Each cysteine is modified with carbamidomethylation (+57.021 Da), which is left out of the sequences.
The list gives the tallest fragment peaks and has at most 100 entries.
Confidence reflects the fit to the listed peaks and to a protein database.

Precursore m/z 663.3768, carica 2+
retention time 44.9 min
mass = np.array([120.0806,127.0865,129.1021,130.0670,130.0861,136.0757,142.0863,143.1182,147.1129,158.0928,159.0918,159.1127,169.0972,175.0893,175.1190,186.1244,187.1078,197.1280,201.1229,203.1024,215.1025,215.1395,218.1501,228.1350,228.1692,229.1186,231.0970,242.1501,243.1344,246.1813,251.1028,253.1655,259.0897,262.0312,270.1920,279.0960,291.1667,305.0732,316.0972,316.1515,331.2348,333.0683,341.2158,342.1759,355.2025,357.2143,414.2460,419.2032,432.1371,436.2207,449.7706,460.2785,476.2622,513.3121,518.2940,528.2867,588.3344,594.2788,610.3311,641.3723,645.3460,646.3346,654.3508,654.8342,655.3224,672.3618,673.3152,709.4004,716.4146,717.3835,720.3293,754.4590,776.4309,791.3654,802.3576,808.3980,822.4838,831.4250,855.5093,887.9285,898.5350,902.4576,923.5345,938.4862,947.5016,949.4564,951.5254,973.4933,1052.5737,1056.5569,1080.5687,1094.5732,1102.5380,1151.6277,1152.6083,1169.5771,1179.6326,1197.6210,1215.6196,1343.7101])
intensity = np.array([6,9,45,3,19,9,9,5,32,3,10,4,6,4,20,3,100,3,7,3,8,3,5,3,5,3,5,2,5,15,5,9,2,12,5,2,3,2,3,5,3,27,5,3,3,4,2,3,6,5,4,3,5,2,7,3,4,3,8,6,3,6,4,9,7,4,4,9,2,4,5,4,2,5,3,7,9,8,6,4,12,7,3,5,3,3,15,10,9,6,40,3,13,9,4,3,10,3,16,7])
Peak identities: {"129.1021": "y_1-18", "1080.5687": "b_9", "147.1129": "y_1", "130.0861": "y_1-17", "951.5254": "b_8", "246.1813": "y_2", "1179.6326": "b_10", "253.1655": "b_2-17", "1052.5737": "a_9", "709.4004": "b_6", "822.4838": "b_7", "610.3311": "b_5", "1056.5569": "y_9", "270.1920": "b_2", "476.2622": "b_8(2+)", "228.1692": "y_2-18", "357.2143": "y_3-18", "923.5345": "a_8", "355.2025": "b_6(2+)", "716.4146": "y_6"}
Possible identities:
1. IRPQDVLEEVK, probability 99%
Modified residues: none; Chemical formula: C58H100N16O19; Monoisotopic mass: 1324.7351 Da; Share of listed intensity explained: 32%; Cleavages seen: 7 of 10; Order taken from the database: I1-R2, P3-D5

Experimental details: The enzyme used for digestion was trypsin. Acquired on Orbitrap Exploris 480 with HCD.